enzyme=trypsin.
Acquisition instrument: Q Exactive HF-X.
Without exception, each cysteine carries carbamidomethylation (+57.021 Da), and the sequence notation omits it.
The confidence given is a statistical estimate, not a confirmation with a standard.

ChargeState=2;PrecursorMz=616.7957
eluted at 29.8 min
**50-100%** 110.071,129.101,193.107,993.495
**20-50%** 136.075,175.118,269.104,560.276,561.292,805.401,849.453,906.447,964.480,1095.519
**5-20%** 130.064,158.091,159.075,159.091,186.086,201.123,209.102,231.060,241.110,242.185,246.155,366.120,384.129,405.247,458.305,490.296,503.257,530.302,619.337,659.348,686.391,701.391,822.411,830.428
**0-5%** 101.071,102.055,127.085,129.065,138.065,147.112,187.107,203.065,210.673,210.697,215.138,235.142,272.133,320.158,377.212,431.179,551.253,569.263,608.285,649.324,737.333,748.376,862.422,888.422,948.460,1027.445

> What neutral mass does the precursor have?
1231.577 Da, obtained as 2 × (m/z − 1.00728).

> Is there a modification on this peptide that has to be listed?
None to report.

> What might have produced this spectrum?
1) HMDYGVQLNR - almost certain

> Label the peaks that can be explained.
101.071: Imm-Q, 110.071: Imm-H, 136.075: Imm-Y, 158.091: y1-NH3, 175.118: y1, 241.110: a2, 269.104: b2, 272.133: y2-NH3, 320.158: internal YGV, 366.120: b3-H2O, 384.129: b3, 530.302: y4, 686.391: y6, 849.453: y7, 964.480: y8, 1095.519: y9

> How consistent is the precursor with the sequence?
Error 0.0 ppm vs. calculated m/z 616.7957.

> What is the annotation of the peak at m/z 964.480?
The peak at m/z 964.480 is assigned to y8, which represents the last 8 residues (DYGVQLNR), charge 1+.